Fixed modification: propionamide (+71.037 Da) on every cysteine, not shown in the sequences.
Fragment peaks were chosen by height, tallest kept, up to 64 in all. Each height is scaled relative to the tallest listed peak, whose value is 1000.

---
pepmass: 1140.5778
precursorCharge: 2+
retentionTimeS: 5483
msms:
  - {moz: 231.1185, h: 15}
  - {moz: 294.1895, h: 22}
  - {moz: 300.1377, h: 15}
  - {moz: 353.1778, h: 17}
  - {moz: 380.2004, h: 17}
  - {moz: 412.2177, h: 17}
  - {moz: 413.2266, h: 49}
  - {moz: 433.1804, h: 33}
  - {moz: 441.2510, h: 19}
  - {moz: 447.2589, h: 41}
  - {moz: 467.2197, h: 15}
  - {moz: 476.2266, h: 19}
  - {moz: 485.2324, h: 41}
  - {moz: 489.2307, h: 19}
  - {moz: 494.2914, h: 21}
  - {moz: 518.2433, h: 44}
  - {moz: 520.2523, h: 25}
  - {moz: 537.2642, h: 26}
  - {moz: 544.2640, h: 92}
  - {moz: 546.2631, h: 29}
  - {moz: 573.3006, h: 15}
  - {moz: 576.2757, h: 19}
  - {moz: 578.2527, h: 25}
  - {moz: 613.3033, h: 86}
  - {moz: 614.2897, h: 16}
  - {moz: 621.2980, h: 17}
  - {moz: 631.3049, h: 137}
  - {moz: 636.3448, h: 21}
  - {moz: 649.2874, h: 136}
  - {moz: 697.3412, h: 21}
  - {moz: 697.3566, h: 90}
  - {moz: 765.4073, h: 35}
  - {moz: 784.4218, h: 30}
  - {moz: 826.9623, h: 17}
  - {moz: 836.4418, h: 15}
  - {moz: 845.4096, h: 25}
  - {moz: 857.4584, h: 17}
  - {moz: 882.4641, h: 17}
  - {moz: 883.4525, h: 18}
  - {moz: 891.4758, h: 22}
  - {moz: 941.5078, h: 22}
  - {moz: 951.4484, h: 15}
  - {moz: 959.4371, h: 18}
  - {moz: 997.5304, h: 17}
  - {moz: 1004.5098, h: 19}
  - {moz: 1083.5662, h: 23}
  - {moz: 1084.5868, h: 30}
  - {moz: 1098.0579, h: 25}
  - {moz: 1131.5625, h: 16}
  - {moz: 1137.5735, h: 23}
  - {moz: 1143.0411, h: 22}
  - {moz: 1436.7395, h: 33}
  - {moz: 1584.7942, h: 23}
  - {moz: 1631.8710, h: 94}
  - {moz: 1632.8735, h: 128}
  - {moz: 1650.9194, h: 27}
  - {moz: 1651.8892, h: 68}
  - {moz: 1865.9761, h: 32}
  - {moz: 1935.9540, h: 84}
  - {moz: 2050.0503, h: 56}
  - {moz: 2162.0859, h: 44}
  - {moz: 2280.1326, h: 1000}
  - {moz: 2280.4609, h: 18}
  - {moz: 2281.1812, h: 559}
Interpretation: VMICMPVGGPDLSLVSYTAQK
Posterior probability: 90%
Modifications: only the fixed ones; Elemental formula: C100H166N24O30S3; Monoisotopic mass: 2279.1364 Da; Explained intensity: 18%; Bonds covered: 7 of 20; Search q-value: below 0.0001
Labelled peaks: y4 (447.2589), y6 (697.3566), y16 (1631.8710), y19 (2050.0503), b2 (231.1185), b4 (518.2433), b5 (649.2874), b7 (845.4096), b9 (959.4371), a5 (621.2980), precursor-H2O²⁺ (1131.5625), y16 isotope (1632.8735)
Looks chimeric with: AAATTSQPVLTSQQIETIFFK (2+, m/z 1141.10): y3 (441.2510), b7 (631.3049), y6 (784.4218), y14 (1650.9194)

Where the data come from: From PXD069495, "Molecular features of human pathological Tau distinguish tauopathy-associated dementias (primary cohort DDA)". The sample was prepared from Homo sapiens. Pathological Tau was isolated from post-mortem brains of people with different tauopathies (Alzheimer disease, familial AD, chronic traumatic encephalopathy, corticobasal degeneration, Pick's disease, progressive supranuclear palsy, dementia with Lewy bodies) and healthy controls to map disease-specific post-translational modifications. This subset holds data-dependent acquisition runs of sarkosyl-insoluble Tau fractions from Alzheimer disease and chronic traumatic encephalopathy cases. Sample details: material: cerebral cortex; clinical group: chronic traumatic encephalopathy; extract: sarkosyl-insoluble fraction. Proteolytic enzyme: trypsin. Which instrument? timsTOF Pro.